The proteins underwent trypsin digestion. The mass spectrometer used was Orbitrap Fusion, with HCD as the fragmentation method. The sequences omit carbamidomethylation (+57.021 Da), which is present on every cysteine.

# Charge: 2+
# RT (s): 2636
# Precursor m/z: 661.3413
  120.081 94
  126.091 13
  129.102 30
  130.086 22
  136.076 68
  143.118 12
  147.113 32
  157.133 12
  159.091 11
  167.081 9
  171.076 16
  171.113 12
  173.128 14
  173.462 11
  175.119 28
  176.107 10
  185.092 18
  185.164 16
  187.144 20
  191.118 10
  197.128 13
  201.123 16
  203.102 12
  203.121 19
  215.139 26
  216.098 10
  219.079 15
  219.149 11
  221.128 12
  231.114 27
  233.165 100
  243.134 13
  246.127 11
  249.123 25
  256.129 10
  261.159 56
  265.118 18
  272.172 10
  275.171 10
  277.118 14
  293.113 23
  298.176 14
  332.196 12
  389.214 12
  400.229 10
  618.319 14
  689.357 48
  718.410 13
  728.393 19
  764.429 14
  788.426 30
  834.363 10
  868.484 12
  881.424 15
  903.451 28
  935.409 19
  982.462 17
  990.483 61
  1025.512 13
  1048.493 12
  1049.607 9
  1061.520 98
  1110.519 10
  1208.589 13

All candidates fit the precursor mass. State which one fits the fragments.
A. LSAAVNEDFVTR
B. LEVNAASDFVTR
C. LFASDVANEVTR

Final answer: C, LFASDVANEVTR.

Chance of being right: 99%
Peak labels:
175.119: y(1)
618.319: y(5)
689.357: y(6)
788.426: y(7)
903.451: y(8)
990.483: y(9)
1061.520: y(10)
1208.589: y(11)
261.159: b(2)
332.196: b(3)
233.165: a(2)
143.118: internal VA-CO
171.113: internal VA
173.128: internal VT-CO
201.123: internal VT
120.081: immonium F